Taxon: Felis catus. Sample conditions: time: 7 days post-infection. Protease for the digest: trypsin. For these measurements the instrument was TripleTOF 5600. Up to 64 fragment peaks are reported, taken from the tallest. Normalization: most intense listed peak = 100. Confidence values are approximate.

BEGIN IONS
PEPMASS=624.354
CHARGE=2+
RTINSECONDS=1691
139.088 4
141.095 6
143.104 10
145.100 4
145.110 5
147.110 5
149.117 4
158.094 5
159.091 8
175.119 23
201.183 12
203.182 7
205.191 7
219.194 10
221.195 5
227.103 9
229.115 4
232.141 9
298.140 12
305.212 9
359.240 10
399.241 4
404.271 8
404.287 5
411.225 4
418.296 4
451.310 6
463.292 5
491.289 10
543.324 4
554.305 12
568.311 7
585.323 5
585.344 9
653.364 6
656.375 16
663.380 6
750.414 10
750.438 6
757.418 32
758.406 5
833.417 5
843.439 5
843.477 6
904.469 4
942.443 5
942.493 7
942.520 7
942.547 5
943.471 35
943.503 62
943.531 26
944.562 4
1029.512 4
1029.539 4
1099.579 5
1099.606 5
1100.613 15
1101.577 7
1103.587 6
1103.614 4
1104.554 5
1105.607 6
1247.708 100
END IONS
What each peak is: 1247.708 prec, 757.418 y7, 175.119 y1, 656.375 y6, 298.140 int APE, 491.289 b1, 359.240 y3, 585.344 y5, 305.212 intact tag, 159.091 immonium W, 568.311 y5-NH3, 942.493 b6-H2O, 663.380 b3, 158.094 y1-NH3, 463.292 a1, 411.225 int PEAI
Shortlist:
1. [+304.2054]-WTAPEAIR	50%
2. [+304.2054]-WTAPEALR	50%
Leucine and isoleucine cannot be told apart here.
Precursor neutral mass: 1246.693 Da